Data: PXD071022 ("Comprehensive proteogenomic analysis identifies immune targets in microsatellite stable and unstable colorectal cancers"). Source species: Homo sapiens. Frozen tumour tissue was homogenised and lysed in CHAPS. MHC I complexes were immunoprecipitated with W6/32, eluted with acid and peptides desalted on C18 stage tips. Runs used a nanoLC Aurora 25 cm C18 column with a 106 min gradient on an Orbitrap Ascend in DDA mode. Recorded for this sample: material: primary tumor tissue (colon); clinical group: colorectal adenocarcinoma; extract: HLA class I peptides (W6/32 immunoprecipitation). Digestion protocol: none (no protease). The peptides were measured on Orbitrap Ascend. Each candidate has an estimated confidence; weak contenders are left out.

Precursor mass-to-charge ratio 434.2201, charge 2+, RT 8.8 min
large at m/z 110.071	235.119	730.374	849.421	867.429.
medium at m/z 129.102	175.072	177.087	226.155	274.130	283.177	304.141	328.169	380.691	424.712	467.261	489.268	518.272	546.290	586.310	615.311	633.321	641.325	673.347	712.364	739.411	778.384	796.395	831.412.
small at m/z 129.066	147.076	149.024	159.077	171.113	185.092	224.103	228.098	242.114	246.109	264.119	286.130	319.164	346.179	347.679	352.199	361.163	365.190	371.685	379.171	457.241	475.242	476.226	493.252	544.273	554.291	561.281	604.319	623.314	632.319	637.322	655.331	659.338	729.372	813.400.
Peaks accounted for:
177.087  y2+ +SA
264.119  y3+ +S
489.268  y5+ +PK
546.290  y6+ +G
633.321  y7+ +S
730.374  y8+ +P
235.119  b2+ +HP
379.171  b4+ +SG
476.226  b5+ +P
604.319  b6+ +K
346.179  b7++ +S
778.384  b8+ +S
159.077  y2-H2O+
246.109  y3-H2O+
615.311  y7-H2O+
712.364  y8-H2O+
304.141  b3-H2O+
361.163  b4-H2O+
586.310  b6-H2O+
673.347  b7-H2O+
380.691  b8-H2O++
867.429  prec+
147.076  SS-CO internal
175.072  SS internal
185.092  PS internal
224.103  PSG-H2O internal
226.155  PK internal
242.114  PSG internal
283.177  GPK internal
467.261  PSGPK internal
554.291  PSGPKS internal
110.071  Imm-H
Sequence: HPSGPKSSA
Confidence in the match: 99%
Modifications: none
Precursor error: +1.2 ppm
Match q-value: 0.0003
Measured neutral mass: 866.426 Da
Residues the ladder does not order: none